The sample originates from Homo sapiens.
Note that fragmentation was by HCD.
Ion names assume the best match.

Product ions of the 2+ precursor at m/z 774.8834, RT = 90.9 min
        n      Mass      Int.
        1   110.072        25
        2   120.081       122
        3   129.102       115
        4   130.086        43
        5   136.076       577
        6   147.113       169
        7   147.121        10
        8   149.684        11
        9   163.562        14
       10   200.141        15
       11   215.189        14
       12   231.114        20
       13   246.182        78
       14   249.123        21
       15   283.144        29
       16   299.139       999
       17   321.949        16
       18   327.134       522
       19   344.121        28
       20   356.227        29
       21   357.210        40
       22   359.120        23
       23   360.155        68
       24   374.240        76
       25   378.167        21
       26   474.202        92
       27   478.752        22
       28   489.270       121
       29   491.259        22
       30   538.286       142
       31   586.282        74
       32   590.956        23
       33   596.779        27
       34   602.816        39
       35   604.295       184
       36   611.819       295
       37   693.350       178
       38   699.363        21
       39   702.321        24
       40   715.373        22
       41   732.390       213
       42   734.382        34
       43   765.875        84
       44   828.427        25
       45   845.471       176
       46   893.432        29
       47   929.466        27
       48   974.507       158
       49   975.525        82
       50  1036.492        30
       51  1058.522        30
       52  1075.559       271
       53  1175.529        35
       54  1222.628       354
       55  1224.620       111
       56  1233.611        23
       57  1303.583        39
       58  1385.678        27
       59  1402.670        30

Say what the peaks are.
147.113 y1, 246.182 y2, 374.240 y3, 489.270 y4, 604.295 y5, 732.390 y6, 845.471 y7, 974.507 y8, 1075.559 y9, 538.286 y9^2, 1222.628 y10, 611.819 y10^2, 1385.678 y11, 693.350 y11^2, 327.134 b2, 474.202 b3, 1175.529 b9, 1303.583 b10, 129.102 y1-18, 130.086 y1-17, 356.227 y3-18, 357.210 y3-17, 586.282 y5-18, 478.752 y8-18^2, 602.816 y10-18^2, 299.139 a2, 765.875 prec-18^2, 231.114 int FT-18, 249.123 int FT, 359.120 int DDQ, 360.155 int FTE-18, 378.167 int FTE, 120.081 imm F, 136.076 imm Y

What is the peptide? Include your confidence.
YYFTELKDDQVK
Assignment confidence: 99%